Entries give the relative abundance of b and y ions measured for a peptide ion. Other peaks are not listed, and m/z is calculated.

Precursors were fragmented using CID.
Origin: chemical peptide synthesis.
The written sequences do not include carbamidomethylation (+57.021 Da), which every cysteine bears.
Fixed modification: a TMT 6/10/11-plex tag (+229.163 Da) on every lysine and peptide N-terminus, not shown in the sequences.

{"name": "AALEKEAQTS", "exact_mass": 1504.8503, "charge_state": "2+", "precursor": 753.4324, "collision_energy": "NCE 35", "peak_list": {"301.207": [8, "b1"], "372.244": [10, "b2"], "485.328": [8, "b3"], "486.318": [10, "b5^2"], "550.839": [46, "b6^2"], "586.358": [36, "b7^2"], "614.371": [14, "b4"], "650.387": [100, "b8^2"], "700.911": [43, "b9^2"], "892.494": [14, "y6"], "971.629": [3, "b5"], "1021.536": [8, "y7"], "1100.672": [4, "b6"], "1134.620": [7, "y8"], "1171.709": [4, "b7"], "1205.657": [9, "y9"]}}

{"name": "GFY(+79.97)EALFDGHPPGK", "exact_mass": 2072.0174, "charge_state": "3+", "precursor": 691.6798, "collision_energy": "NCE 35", "peak_list": {"265.679": [4, "y3^2"], "287.192": [1, "b1"], "314.205": [23, "y4^2"], "376.276": [42, "y1"], "382.734": [4, "y5^2"], "411.245": [7, "y6^2"], "433.297": [12, "y2"], "434.260": [3, "b2"], "468.759": [2, "y7^2"], "530.350": [24, "y3"], "542.293": [5, "y8^2"], "598.835": [5, "y9^2"], "627.403": [100, "y4"], "634.353": [6, "y10^2"], "677.290": [16, "b3"], "698.875": [1, "y11^2"], "723.818": [31, "b10^2"], "764.462": [1, "y5"], "772.345": [5, "b11^2"], "806.332": [7, "b4"], "820.390": [2, "y12^2"], "821.483": [3, "y6"], "849.382": [4, "b13^2"], "877.369": [7, "b5"], "893.924": [7, "y13^2"], "936.510": [3, "y7"], "990.453": [11, "b6"], "1083.578": [2, "y8"], "1137.522": [7, "b7"], "1252.549": [15, "b8"], "1309.570": [11, "b9"], "1446.629": [4, "b10"]}}

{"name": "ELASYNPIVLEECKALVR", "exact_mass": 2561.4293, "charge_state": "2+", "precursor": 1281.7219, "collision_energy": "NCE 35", "peak_list": {"359.213": [4, "b1"], "458.309": [3, "y4"], "472.297": [15, "b2"], "543.334": [19, "b3"], "630.366": [18, "b4"], "673.887": [1, "y9^2"], "723.421": [1, "y10^2"], "793.429": [19, "b5"], "815.566": [3, "y5"], "828.489": [11, "y12^2"], "885.511": [9, "y13^2"], "907.472": [85, "b6"], "967.043": [9, "y14^2"], "975.597": [26, "y6"], "1004.525": [13, "b7"], "1010.559": [6, "y15^2"], "1046.077": [16, "y16^2"], "1088.590": [7, "b15^2"], "1102.619": [35, "y17^2"], "1104.640": [31, "y7"], "1117.609": [22, "b8"], "1145.132": [9, "b16^2"], "1194.666": [12, "b17^2"], "1216.677": [42, "b9"], "1233.682": [33, "y8"], "1329.762": [18, "b10"], "1346.766": [49, "y9"], "1445.835": [26, "y10"], "1458.804": [17, "b11"], "1558.919": [9, "y11"], "1587.847": [13, "b12"], "1655.972": [100, "y12"], "1747.877": [1, "b13"], "1770.015": [40, "y13"], "1933.078": [13, "y14"]}}

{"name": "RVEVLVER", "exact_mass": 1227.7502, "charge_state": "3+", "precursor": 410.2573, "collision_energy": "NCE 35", "peak_list": {"175.119": [33, "y1"], "193.639": [7, "b1^2"], "202.119": [2, "y3^2"], "243.174": [3, "b2^2"], "258.661": [2, "y4^2"], "304.162": [7, "y2"], "307.695": [41, "b3^2"], "357.229": [8, "b4^2"], "372.716": [1, "y6^2"], "386.271": [5, "b1"], "403.230": [21, "y3"], "413.771": [12, "b5^2"], "463.305": [40, "b6^2"], "516.314": [25, "y4"], "527.827": [100, "b7^2"], "614.382": [1, "b3"], "615.382": [15, "y5"], "713.451": [3, "b4"], "744.425": [2, "y6"], "826.535": [5, "b5"], "843.493": [2, "y7"], "925.603": [2, "b6"]}}

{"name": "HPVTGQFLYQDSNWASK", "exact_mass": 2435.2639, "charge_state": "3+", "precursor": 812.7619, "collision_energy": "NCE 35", "peak_list": {"367.229": [5, "b1"], "376.276": [16, "y1"], "425.243": [7, "b6^2"], "463.308": [26, "y2"], "464.282": [7, "b2"], "498.777": [10, "b7^2"], "534.345": [41, "y3"], "555.319": [24, "b8^2"], "563.350": [6, "b3"], "582.796": [2, "y8^2"], "636.851": [16, "b9^2"], "664.398": [9, "b4"], "700.880": [15, "b10^2"], "720.424": [21, "y4"], "721.419": [14, "b5"], "758.393": [28, "b11^2"], "794.404": [100, "y11^2"], "801.909": [20, "b12^2"], "834.467": [6, "y5"], "849.478": [6, "b6"], "858.931": [31, "b13^2"], "886.944": [3, "y13^2"], "921.499": [11, "y6"], "951.970": [71, "b14^2"], "987.489": [43, "b15^2"], "996.546": [6, "b7"], "1031.005": [13, "b16^2"], "1035.528": [6, "y16^2"], "1036.526": [15, "y7"], "1109.630": [8, "b8"], "1164.585": [6, "y8"], "1272.694": [4, "b9"], "1327.648": [3, "y9"]}}

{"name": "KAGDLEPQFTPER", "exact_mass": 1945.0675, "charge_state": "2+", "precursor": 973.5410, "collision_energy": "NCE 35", "peak_list": {"401.214": [4, "y3"], "502.262": [3, "y4"], "536.824": [4, "b6^2"], "585.350": [2, "b7^2"], "587.428": [19, "b1"], "649.330": [8, "y5"], "658.465": [7, "b2"], "715.487": [3, "b3"], "722.914": [5, "b9^2"], "773.438": [5, "b10^2"], "830.514": [100, "b4"], "874.442": [84, "y7"], "886.485": [5, "b12^2"], "943.598": [14, "b5"], "1003.484": [3, "y8"], "1072.640": [66, "b6"], "1116.568": [76, "y9"], "1231.595": [3, "y10"], "1288.617": [9, "y11"], "1297.752": [4, "b8"], "1359.654": [19, "y12"], "1444.820": [5, "b9"], "1545.868": [5, "b10"], "1771.963": [8, "b12"]}}

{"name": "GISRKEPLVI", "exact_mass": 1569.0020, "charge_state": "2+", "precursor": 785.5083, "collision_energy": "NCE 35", "peak_list": {"287.192": [1, "b1"], "400.276": [2, "b2"], "441.307": [1, "y4"], "487.308": [3, "b3"], "500.837": [8, "b5^2"], "542.358": [3, "y7^2"], "565.358": [47, "b6^2"], "585.874": [1, "y8^2"], "613.885": [9, "b7^2"], "642.416": [3, "y9^2"], "643.409": [4, "b4"], "670.427": [48, "b8^2"], "719.961": [100, "b9^2"], "927.608": [4, "y6"], "1000.667": [1, "b5"], "1129.709": [6, "b6"], "1170.741": [3, "y8"]}}

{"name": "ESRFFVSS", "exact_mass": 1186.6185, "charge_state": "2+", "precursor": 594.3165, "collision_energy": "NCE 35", "peak_list": {"193.082": [4, "y2"], "375.211": [11, "b4^2"], "446.245": [18, "b2"], "448.745": [40, "b5^2"], "498.279": [44, "b6^2"], "541.795": [100, "b7^2"], "602.346": [4, "b3"], "742.388": [18, "y6"], "749.414": [2, "b4"], "896.483": [7, "b5"], "995.551": [10, "b6"]}}

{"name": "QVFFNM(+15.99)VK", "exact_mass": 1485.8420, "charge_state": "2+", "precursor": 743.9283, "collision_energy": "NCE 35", "peak_list": {"358.229": [100, "b1"], "376.276": [66, "y1"], "457.297": [88, "b2"], "475.344": [30, "y2"], "604.366": [78, "b3"], "622.380": [12, "y3"], "736.422": [38, "y4"], "751.434": [27, "b4"], "865.477": [34, "b5"], "883.491": [36, "y5"], "1012.512": [18, "b6"], "1030.559": [68, "y6"], "1111.581": [34, "b7"], "1129.628": [54, "y7"]}}

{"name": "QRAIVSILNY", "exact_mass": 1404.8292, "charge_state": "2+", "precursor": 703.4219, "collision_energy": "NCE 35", "peak_list": {"296.124": [9, "y2"], "358.229": [2, "b1"], "399.263": [7, "b5^2"], "409.208": [5, "y3"], "442.779": [19, "b6^2"], "499.321": [48, "b7^2"], "514.330": [4, "b2"], "522.292": [2, "y4"], "555.863": [100, "b8^2"], "585.367": [3, "b3"], "609.324": [2, "y5"], "612.885": [96, "b9^2"], "797.519": [18, "b5"], "884.552": [10, "b6"], "997.636": [32, "b7"], "1048.615": [2, "y9"], "1110.720": [37, "b8"], "1224.763": [2, "b9"]}}

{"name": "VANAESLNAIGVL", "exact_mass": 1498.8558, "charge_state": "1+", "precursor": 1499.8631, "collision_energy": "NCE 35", "peak_list": {"514.319": [7, "b3"], "585.356": [7, "b4"], "714.398": [22, "b5"], "801.430": [18, "b6"], "914.514": [24, "b7"], "915.515": [1, "y9"], "1028.557": [49, "b8"], "1099.594": [96, "b9"], "1100.595": [6, "y11"], "1212.679": [100, "b10"], "1269.700": [52, "b11"], "1368.768": [86, "b12"]}}

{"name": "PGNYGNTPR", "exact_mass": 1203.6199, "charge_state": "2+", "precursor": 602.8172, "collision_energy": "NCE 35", "peak_list": {"175.119": [30, "y1"], "244.135": [2, "y4^2"], "272.172": [29, "y2"], "327.223": [4, "b1"], "354.177": [2, "y6^2"], "373.219": [14, "y3"], "384.244": [15, "b2"], "411.199": [3, "y7^2"], "439.709": [4, "y8^2"], "487.262": [27, "y4"], "498.287": [35, "b3"], "544.284": [37, "y5"], "661.351": [32, "b4"], "707.347": [22, "y6"], "718.372": [27, "b5"], "821.390": [14, "y7"], "832.415": [61, "b6"], "878.411": [23, "y8"], "933.463": [100, "b7"], "1030.516": [43, "b8"]}}